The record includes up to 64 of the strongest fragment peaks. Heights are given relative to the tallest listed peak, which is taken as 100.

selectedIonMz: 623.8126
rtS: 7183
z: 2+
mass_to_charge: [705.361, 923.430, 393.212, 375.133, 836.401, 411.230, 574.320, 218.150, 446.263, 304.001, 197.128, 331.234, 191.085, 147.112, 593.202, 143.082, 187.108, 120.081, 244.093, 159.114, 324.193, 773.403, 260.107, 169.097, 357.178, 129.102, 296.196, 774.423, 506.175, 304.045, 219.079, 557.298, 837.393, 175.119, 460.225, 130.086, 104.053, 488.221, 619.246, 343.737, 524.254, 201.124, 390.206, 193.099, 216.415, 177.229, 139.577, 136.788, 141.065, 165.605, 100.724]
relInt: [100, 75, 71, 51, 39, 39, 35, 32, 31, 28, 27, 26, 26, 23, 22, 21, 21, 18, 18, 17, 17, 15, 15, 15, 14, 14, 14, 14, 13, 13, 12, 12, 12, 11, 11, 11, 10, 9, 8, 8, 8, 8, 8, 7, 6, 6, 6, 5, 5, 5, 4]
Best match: [Gln->pyro-Glu]-QLVSMMQDIAK
Estimated probability: 0.99
Monoisotopic mass: 1245.6097 Da; Matched intensity: 77%; Cleavages seen: 8 of 10; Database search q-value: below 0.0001; Organism: Helicobacter cinaedi; Neutral mass: 1245.611 Da; Order taken from the database: Q1-V3
Ions assigned: 147.11 (y1), 218.15 (y2), 331.23 (y3), 446.26 (y4), 574.32 (y5), 705.36 (y6), 836.40 (y7), 923.43 (y8), 324.19 (b3), 411.23 (b4), 129.10 (y1-H2O), 130.09 (y1-NH3), 201.12 (y2-NH3), 557.30 (y5-NH3), 393.21 (b4-H2O), 524.25 (b5-H2O), 197.13 (a2), 296.20 (a3), 159.11 (internal VS-CO), 169.10 (internal VS-H2O), 187.11 (internal VS), 191.09 (internal SM-CO), 219.08 (internal SM), 244.09 (internal QD), 260.11 (internal MQ), 357.18 (internal QDI), 375.13 (internal MQD), 488.22 (internal MQDI), 506.18 (internal MMQD), 104.05 (M immonium)

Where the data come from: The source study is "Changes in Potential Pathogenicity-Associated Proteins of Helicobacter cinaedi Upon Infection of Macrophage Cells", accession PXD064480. Sample: Helicobacter cinaedi CCUG 18818 = ATCC BAA-847. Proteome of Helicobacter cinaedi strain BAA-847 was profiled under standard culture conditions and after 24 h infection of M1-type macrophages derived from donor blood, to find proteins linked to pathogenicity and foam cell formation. Experimental condition: strain: ATCC BAA-847. Digestion enzyme: trypsin. The instrument in this experiment was Q Exactive HF.